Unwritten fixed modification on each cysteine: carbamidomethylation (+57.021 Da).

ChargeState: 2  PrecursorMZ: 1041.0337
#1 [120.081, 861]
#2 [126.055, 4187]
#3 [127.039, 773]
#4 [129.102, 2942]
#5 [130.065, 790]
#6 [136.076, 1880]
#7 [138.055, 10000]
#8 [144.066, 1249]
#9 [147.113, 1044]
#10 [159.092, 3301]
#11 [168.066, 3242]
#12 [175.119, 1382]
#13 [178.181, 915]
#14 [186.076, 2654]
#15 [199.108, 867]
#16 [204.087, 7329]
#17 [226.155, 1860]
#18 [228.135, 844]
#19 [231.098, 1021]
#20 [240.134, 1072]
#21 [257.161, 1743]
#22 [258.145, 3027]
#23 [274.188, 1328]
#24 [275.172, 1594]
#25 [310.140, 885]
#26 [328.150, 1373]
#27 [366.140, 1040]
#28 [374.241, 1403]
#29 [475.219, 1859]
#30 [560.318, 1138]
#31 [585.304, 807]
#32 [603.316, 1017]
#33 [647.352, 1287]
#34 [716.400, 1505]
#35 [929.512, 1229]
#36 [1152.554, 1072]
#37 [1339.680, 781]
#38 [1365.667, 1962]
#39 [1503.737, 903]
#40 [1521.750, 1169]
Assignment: KPTEFIGGVSSTTQ(deam)SWVQK
How sure: 0.90
Precursor mass error: +2.5 ppm
Explained intensity: 46%
Bond coverage: 9 of 18
Order not shown by the fragments: K1-P2, T3-F5, G7-V9, S10-Q14
Annotated peaks:
120.081  immonium F
129.102  y(1)-H2O
147.113  y(1)
159.092  immonium W
226.155  b(2)
228.135  internal-IGG
257.161  y(2)-H2O
258.145  y(2)-NH3
275.172  y(2)
310.140  internal-PTE-H2O
328.150  internal-PTE
374.241  y(3)
475.219  internal-PTEF
560.318  y(4)
585.304  b(5)-H2O
603.316  b(5)
647.352  y(5)
716.400  b(6)
929.512  b(9)
1152.554  y(10)
1365.667  y(13)
1503.737  b(15)-H2O
1521.750  b(15)

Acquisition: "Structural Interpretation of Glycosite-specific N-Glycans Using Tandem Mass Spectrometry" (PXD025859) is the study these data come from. Protein cleavage by trypsin. The mass spectrometer used was Orbitrap Fusion Lumos, with HCD as the fragmentation method.